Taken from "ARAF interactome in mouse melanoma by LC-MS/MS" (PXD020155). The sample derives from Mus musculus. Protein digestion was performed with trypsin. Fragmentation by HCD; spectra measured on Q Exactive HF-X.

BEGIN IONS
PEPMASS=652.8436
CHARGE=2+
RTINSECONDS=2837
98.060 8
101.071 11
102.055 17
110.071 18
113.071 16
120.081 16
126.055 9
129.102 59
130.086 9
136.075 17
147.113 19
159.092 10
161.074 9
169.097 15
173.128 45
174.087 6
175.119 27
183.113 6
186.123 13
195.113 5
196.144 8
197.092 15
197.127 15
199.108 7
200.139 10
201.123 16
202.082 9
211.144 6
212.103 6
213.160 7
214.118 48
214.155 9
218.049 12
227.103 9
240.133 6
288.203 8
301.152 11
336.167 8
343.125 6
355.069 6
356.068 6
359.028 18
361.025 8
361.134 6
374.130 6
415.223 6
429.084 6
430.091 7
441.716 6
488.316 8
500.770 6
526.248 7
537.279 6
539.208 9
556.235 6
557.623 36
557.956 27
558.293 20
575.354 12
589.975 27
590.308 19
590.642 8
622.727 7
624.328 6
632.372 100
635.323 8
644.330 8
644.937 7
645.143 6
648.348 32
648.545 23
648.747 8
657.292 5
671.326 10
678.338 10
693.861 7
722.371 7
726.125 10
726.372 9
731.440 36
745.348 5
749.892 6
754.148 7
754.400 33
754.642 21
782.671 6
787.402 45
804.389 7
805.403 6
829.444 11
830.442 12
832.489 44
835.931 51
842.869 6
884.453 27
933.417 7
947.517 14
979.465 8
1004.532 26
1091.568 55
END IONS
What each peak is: 175.119 -> y1 +R | 288.203 -> y2 +L | 488.316 -> y4 +SL | 575.354 -> y5 +S | 632.372 -> y6 +G | 731.440 -> y7 +V | 832.489 -> y8 +T | 947.517 -> y9 +D | 1004.532 -> y10 +G | 1091.568 -> y11 +S | 214.118 -> b2 +VN | 301.152 -> b3 +S | 537.279 -> y11-H2O^2 | 197.092 -> b2-NH3 | 556.235 -> b6-H2O | 186.123 -> a2 | 644.330 -> precursor-NH3^2 | 361.134 -> int(SGDT) | 374.130 -> int(NSGD)
Top hit: VNSGDTVGSSLLR
Est. probability: 0.99
Chemical formula: C53H93N17O21; Precursor mass error: -0.4 ppm; Bond coverage: 10 of 12; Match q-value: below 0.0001; Species: Mus musculus; Observed mass: 1303.673 Da; Residues whose order the peaks leave open: V1-N2, S10-L11